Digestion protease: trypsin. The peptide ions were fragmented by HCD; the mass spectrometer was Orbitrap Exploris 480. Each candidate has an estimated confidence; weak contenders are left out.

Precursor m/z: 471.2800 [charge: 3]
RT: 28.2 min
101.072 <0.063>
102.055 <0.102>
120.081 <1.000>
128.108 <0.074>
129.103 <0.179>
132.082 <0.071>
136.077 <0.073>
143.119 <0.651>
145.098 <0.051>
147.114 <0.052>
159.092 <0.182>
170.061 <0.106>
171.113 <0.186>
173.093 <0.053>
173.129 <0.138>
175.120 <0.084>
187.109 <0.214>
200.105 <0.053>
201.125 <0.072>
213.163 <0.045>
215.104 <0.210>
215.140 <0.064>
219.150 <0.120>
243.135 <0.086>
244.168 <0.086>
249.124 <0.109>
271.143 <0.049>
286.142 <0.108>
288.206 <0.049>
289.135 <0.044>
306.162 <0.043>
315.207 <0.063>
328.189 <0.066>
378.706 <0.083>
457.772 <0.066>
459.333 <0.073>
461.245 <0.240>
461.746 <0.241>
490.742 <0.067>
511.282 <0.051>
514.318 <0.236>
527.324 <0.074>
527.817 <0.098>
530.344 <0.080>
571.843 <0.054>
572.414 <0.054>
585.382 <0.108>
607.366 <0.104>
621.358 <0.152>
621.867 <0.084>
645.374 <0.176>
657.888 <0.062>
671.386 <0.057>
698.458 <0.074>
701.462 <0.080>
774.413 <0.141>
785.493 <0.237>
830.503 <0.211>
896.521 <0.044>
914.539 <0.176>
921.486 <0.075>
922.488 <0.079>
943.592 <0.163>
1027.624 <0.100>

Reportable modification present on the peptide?
No modifications to list.

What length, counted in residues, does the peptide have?
14 residues long.

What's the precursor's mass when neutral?
1410.818 Da, which is the difference m/z − 1.00728 multiplied by 3.

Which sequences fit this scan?
  AVDVLESLAAKAPK | very strong

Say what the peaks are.
a2+ (143.119) | y8+ (785.493) | y10++ (514.318) | b2+ (171.113) | y1-H2O+ (129.103) | y9+ (914.539) | y12++ (621.358) | b3+ (286.142) | y6+ (585.382) | E immonium (102.055) | y10+ (1027.624) | y2+ (244.168) | y7+ (698.458) | y9++ (457.772) | internal DVL (328.189) | y3+ (315.207) | y1+ (147.114) | y9-H2O+ (896.521)
Probably mixed in: VTAAQIEEIAKLK (3+, m/z 471.95): b2+ (201.125) | y4+ (459.333) | y5+ (572.414) | y6+ (701.462) | y7+ (830.503) | y8+ (943.592)